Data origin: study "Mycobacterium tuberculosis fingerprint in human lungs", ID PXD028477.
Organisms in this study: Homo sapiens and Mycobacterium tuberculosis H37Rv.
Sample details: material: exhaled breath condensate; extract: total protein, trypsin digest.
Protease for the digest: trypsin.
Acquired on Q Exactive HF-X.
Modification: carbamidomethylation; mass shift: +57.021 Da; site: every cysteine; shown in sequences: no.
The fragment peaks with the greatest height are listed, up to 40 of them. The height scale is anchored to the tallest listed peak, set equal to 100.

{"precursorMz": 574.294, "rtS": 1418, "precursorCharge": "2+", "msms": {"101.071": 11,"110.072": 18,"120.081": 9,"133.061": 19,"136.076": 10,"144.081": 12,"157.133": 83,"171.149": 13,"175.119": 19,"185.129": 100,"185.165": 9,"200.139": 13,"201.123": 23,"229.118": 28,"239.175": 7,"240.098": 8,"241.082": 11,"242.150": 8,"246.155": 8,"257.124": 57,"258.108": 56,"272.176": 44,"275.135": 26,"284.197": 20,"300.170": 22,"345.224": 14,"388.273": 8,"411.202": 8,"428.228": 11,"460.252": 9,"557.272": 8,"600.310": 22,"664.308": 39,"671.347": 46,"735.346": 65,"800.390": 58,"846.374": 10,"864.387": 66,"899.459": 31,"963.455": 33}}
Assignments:
y1	175.119
y2	246.155
y3	345.224
y4	460.252
y6	664.308
y7	735.346
y8	864.387
y9	963.455
b2	185.129
b3	284.197
y6-64	600.310
y7-64	671.347
y8-64	800.390
y8-18	846.374
y9-64	899.459
a2	157.133
int VE-28	201.123
int VE	229.118
int EAG-18	240.098
int EAG	258.108
Rank 1: ALVEAGM(ox)DVAR
Probability correct: 99%
PTMs: oxidation on M7 | Formula: C47H82N14O17S | Cleavages seen: 8 of 10 | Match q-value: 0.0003 | From protein: Pyruvate kinase (pyk, P9WKE5) | Position in protein: 23-33 | Taxon: Mycobacterium tuberculosis